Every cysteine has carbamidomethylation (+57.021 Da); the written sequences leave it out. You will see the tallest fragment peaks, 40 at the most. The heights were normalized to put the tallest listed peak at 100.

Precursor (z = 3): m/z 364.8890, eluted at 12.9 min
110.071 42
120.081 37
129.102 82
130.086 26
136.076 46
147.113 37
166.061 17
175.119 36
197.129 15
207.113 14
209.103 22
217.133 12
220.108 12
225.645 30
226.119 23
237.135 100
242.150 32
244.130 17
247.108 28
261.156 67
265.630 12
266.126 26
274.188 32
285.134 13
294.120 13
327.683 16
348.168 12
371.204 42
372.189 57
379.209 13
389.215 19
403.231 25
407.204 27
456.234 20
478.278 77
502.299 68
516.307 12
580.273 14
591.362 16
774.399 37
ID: VHQLLLQNK
Chance of being right: 99%
Also possible: none
PTMs: none; Formula: C49H85N15O13; Intensity explained: 59%; Cleavages seen: 6 of 8; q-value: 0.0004; Organism: Homo sapiens; Residues the ladder does not order: V1-H2, Q3-L4
Peak identities: 110.07 is H immonium; 129.10 is y1-H2O; 130.09 is y1-NH3; 147.11 is y1; 237.14 is b2; 242.15 is internal QL; 244.13 is y2-NH3; 261.16 is y2; 266.13 is internal HQ; 348.17 is b3-NH3; 371.20 is y3-H2O; 372.19 is y3-NH3; 379.21 is internal HQL; 389.22 is y3; 478.28 is b4; 502.30 is y4; 591.36 is b5

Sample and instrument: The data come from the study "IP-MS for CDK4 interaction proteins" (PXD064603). The sample analysed here came from Homo sapiens. Flag immunoprecipitation-mass spectrometry was used to find proteins that interact with CDK4, seeking deubiquitinases that control CDK4 stability. HEK-293T cells were transfected with Flag-tagged CDK4 or an empty Flag vector and the anti-Flag pull-downs were compared. Experimental condition: strain: HEK-293T; material: cells; genotype: Flag empty vector; treatment: anti-Flag immunoprecipitation; time: 48 h after transfection; extract: Flag M2-agarose pull-down, SDS-PAGE. Enzymatic digestion was performed using trypsin. The spectra come from Orbitrap Fusion Lumos, and fragmentation was by HCD.